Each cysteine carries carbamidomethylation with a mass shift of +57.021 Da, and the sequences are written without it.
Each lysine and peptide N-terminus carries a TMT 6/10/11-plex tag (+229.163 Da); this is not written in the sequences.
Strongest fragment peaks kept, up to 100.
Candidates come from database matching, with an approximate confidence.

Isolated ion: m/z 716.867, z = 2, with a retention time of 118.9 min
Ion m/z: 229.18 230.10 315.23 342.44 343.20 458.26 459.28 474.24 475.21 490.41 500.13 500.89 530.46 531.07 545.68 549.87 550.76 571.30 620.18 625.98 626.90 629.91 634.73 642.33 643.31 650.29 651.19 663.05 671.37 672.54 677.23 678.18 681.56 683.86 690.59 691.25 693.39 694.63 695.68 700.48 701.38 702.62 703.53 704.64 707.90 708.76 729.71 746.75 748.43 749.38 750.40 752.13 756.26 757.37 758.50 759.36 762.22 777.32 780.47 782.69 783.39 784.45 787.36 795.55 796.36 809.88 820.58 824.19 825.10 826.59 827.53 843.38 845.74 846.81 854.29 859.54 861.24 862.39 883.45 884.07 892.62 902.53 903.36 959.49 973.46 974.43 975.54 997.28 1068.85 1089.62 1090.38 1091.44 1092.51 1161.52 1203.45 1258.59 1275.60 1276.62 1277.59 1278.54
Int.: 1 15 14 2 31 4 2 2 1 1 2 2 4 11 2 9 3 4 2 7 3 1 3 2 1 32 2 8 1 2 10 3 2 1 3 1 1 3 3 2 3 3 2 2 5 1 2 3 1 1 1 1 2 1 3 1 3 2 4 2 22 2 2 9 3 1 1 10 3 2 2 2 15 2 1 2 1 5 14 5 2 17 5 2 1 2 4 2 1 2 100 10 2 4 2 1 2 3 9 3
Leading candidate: IPMPDFCAPR (confidence 0.90)
Formula: C61[13C]4H102N15[15N]O16S2; Monoisotopic mass: 1431.7206 Da; Matched intensity: 47%; Bonds covered: 4 of 9; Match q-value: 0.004; From protein: Paladin (PALD1, Q9ULE6); Protein positions: 625-634; Measured neutral mass: 1431.719 Da
Interpreted peaks: 1090.38 -> y9, 650.29 -> y5, 343.20 -> y3 or b1, 783.39 -> b5, 902.53 -> a6, 315.23 -> a1, 1091.44 -> y9 13C, 862.39 -> y7, 707.90 -> parent-H2O^2+, 571.30 -> b3, 1161.52 -> b8, 651.19 -> y5 13C, 784.45 -> b5 13C

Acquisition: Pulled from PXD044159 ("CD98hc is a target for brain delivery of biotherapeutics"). The sample was taken from Homo sapiens. The peptides come from proteins digested with trypsin. The instrument in this experiment was Orbitrap Fusion; ions were fragmented by CID. Fragments were measured at unit resolution, so match them within 0.5 m/z.